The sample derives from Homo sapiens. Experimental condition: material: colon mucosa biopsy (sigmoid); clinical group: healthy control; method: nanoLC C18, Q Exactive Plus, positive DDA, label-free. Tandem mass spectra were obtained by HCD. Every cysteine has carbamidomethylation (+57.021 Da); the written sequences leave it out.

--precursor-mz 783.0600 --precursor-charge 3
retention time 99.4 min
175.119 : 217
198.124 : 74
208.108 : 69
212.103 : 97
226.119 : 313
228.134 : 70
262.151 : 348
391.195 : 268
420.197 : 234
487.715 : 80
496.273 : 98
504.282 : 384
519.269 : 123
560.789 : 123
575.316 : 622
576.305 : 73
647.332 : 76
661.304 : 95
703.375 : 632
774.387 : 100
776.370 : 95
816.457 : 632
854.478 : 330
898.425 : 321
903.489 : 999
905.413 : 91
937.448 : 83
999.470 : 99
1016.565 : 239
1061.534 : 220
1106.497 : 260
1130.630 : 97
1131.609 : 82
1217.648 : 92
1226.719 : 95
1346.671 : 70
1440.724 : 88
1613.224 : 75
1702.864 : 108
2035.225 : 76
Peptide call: GPAPGAGHVQEESNLSLQALESR
Probability correct: 99%
Next best: none
Formula: C98H159N31O36
Calculated mass: 2346.1564 Da
Bond coverage: 12 of 22
Source protein: Aminoacyl tRNA synthase complex-interacting multifunctional protein 2 (AIMP2, Q13155)
Order not shown by the fragments: G1-A3, P4-H8, V9-E12, S13-N14
What each peak is:
175.119 : 217 [y1]
198.124 : 74 [a3]
208.108 : 69 [b3-H2O]
212.103 : 97 [unknown]
226.119 : 313 [b3]
228.134 : 70 [int. VQ]
262.151 : 348 [y2]
391.195 : 268 [y3]
420.197 : 234 [int. PGAGH]
487.715 : 80 [unknown]
496.273 : 98 [unknown]
504.282 : 384 [y4]
519.269 : 123 [int. PGAGHV]
560.789 : 123 [unknown]
575.316 : 622 [y5]
576.305 : 73 [unknown]
647.332 : 76 [unknown]
661.304 : 95 [unknown]
703.375 : 632 [y6]
774.387 : 100 [unknown]
776.370 : 95 [unknown]
816.457 : 632 [y7]
854.478 : 330 [unknown]
898.425 : 321 [unknown]
903.489 : 999 [y8]
905.413 : 91 [unknown]
937.448 : 83 [unknown]
999.470 : 99 [unknown]
1016.565 : 239 [y9]
1061.534 : 220 [y20 2+]
1106.497 : 260 [unknown]
1130.630 : 97 [unknown]
1131.609 : 82 [unknown]
1217.648 : 92 [y11]
1226.719 : 95 [unknown]
1346.671 : 70 [unknown]
1440.724 : 88 [unknown]
1613.224 : 75 [unknown]
1702.864 : 108 [y15]
2035.225 : 76 [unknown]